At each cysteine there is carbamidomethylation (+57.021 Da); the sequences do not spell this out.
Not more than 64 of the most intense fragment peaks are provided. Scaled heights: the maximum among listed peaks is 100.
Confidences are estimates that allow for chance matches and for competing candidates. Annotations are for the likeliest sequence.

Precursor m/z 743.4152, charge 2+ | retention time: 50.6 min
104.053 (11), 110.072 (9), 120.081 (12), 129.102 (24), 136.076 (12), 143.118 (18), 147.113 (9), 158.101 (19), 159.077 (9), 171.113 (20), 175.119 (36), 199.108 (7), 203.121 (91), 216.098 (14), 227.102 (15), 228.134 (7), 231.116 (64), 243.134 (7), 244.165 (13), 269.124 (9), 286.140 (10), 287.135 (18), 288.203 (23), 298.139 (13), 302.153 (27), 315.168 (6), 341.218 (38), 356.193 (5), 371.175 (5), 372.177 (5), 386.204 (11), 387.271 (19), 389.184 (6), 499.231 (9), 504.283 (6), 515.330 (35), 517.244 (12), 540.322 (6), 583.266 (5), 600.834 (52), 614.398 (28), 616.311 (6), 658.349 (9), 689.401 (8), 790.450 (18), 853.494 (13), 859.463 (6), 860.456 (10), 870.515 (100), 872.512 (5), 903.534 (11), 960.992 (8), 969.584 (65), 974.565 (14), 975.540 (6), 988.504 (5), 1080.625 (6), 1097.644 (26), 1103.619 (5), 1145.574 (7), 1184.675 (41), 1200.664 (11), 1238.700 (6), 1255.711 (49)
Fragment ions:
ion	m/z
imm M	104.053
int(AS)	159.077
y1	175.119
a2	203.121
int(SQ)	216.098
int(QV)	228.134
b2	231.116
int(ASQ-H2O)	269.124
int(ASQ)	287.135
y2	288.203
b3	302.153
int(SQV)	315.168
int(QVQ)	356.193
b4-H2O	371.175
int(VASQ)	386.204
y3	387.271
b4	389.184
b5-H2O	499.231
y4	515.330
b5	517.244
y5	614.398
b6	616.311
y7-NH3	853.494
y7	870.515
y8	969.584
y9-NH3	1080.625
y9	1097.644
y10	1184.675
y11	1255.711
Assignment: MVASQVQQVQVLR - very high
PTMs: none
Cleavages seen: 10 of 12
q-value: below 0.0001
Protein match: Microtubule-actin cross-linking factor 1 (A0A7M7Q4I4)
Order not shown by the fragments: M1-V2
Likely co-fragmented peptide: GLDPEALTGKYPPK, 2+, precursor 743.40. Ions: y1 147.113, b2 171.113, y2 244.165, b3 286.140, y3 341.218, y4 504.283, y6 689.401, y7 790.450, y8 903.534, y9 974.565, y11 1200.664

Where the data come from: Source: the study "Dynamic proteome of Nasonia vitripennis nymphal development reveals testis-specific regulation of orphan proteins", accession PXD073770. The sample was taken from Nasonia vitripennis. The sample was digested using trypsin. Measurements were performed with Q Exactive HF as the instrument.